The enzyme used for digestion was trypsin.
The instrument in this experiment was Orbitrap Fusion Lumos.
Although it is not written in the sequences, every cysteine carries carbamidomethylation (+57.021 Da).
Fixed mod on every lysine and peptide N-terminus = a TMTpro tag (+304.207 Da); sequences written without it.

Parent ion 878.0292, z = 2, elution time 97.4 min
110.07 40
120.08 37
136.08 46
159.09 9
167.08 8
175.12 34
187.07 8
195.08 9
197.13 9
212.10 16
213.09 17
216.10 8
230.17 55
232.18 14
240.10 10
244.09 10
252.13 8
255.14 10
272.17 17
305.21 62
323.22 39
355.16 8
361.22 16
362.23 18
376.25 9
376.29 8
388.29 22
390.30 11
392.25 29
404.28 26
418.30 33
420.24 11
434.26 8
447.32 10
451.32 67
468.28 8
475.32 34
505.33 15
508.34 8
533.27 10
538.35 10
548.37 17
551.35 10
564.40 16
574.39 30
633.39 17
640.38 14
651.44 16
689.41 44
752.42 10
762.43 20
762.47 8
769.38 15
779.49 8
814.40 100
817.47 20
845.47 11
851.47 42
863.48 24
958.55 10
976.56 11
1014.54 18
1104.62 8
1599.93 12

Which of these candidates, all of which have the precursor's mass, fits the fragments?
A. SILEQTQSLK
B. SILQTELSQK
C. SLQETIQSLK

Candidate C. In terms of matched b and y ions, the counts are 8 for A, 5 for B and 11 for C.

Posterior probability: 99%
Peaks accounted for:
305.21,tag ion
392.25,b1
451.32,y1
505.33,b2
564.40,y2
633.39,b3
651.44,y3
762.43,b4
762.47,y4-NH3
779.49,y4
845.47,b5-H2O
863.48,b5
958.55,b6-H2O
976.56,b6
1104.62,b7